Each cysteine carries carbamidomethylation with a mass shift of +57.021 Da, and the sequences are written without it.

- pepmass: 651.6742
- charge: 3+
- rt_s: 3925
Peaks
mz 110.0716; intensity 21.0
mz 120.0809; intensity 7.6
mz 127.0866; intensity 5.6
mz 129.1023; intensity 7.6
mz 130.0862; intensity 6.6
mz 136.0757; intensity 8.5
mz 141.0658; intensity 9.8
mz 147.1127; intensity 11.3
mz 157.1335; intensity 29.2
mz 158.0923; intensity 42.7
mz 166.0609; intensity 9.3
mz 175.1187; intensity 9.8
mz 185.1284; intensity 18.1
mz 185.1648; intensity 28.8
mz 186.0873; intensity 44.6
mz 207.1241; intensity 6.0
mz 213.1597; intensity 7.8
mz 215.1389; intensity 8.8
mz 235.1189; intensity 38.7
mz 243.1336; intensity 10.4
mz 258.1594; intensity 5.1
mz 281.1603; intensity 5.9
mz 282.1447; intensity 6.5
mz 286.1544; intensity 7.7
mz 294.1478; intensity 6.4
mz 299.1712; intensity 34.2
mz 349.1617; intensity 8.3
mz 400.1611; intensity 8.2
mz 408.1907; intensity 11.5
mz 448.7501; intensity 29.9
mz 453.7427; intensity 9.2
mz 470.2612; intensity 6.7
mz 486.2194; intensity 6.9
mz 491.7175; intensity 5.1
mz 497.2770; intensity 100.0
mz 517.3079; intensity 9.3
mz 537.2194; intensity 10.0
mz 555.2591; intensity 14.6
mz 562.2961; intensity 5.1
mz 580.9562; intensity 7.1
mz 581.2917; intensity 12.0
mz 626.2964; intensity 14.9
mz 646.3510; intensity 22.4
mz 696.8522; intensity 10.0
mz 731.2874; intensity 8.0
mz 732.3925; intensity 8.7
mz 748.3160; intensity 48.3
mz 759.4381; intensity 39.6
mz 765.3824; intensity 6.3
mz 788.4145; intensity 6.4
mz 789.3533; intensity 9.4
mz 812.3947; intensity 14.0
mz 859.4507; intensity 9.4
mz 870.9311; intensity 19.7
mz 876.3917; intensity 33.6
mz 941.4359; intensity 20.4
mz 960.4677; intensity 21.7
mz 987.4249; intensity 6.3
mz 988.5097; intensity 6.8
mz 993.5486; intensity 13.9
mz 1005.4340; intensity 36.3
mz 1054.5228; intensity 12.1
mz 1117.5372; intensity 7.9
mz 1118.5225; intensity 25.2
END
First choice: LVPNHHFDPHLEASALR
Confidence in the match: high
Alternative assignments: none
PTMs: none
Monoisotopic mass: 1952.0017 Da
Matched intensity: 48%
Bonds covered: 9 of 16
Protein match: Neurobeachin-like protein 2 (NBEAL2, Q6ZNJ1)
Observed mass: 1952.001 Da
Interpreted peaks:
y1 175.12
y5 517.31
y6 646.35
y7 759.44
y8++ 448.75
y9 993.55
y9++ 497.28
y12++ 696.85
y13++ 765.38
y15++ 870.93
y15+++ 580.96
b2 213.16
b5++ 281.16
b8 960.47
y1-NH3 158.09
a2 185.16
int. PNH 349.16
int. HFD 400.16
int. PNHH 486.22
int. HHFD 537.22
int. PNHHFD 748.32
imm. H 110.07
imm. F 120.08
y15+++ M+1 581.29

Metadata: Sampled organism(s): Homo sapiens. The sample: material: saliva; clinical group: healthy; fraction: 5. Protein cleavage by trypsin. Fragmentation by HCD.